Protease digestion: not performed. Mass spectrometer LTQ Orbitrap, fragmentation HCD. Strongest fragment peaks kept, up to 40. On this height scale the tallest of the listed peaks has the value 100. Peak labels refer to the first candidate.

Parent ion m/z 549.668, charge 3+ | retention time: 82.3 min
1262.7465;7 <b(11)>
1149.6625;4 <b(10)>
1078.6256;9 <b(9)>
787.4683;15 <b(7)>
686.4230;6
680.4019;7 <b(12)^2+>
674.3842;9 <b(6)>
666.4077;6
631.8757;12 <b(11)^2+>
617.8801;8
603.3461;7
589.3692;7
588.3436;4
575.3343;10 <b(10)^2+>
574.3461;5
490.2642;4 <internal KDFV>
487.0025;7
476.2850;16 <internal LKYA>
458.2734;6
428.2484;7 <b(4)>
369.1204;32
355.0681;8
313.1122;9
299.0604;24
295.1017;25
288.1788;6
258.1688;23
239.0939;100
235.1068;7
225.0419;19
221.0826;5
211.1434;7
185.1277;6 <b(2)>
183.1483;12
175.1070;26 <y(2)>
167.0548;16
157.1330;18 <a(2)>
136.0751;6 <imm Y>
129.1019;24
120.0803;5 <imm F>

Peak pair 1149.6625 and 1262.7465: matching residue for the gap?
The residue matching the gap of 113.0840 is leucine or isoleucine (L/I), residue mass 113.0841.

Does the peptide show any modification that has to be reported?
No, nothing to report.

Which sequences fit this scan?
AIKDFVLKYALPLVG (99%)

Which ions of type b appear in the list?
b2, b4, b6, b7, b9, b10, b11 and b12.

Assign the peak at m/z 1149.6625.
Identity of m/z 1149.6625: b(10) - the first 10 residues (AIKDFVLKYA), charge 1+.

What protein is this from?
Protein disulfide-isomerase A4 (PDIA4, P13667), residues 384 to 398.

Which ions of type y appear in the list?
y2.